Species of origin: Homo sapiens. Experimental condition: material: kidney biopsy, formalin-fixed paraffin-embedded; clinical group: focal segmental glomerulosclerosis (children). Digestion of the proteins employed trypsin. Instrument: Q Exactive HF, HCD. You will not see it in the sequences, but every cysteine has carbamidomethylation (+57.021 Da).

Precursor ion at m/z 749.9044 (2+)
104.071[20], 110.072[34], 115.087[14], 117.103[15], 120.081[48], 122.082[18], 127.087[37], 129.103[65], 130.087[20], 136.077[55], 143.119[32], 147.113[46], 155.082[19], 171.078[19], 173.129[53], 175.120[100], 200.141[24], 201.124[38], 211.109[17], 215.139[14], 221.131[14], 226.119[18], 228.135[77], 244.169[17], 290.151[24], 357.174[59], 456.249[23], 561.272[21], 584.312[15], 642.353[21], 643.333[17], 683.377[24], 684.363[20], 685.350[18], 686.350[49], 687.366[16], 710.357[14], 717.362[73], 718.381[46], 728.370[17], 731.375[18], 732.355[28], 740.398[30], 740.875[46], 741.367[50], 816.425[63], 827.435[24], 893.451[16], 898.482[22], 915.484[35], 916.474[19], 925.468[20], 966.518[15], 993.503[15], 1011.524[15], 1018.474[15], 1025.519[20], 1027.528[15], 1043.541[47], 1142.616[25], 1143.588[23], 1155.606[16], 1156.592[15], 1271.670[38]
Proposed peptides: {"VQEVQVVGVK(fo)DDR": "90%"}
PTMs: formylation on K10; Molecular formula: C63H107N19O23; Precursor mass error: +10.4 ppm; Share of listed intensity explained: 37%; Bonds covered: 9 of 12; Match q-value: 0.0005; Protein match: Medium-chain acyl-CoA ligase ACSF2, mitochondrial (ACSF2, Q96CM8); Location: 535-547; Order not fixed by the main ion series: V1-Q2, G8-V9, K10-D11
Assignments:
y1: 175.12
y2: 290.15
y4: 561.27
y6: 717.36
y7: 816.43
y8: 915.48
y9: 1043.54
y10: 1142.62
y11: 1271.67
b2: 228.14
b3: 357.17
b4: 456.25
b5: 584.31
b6: 683.38
y8-NH3: 898.48
y9-H2O: 1025.52
b2-NH3: 211.11
a2: 200.14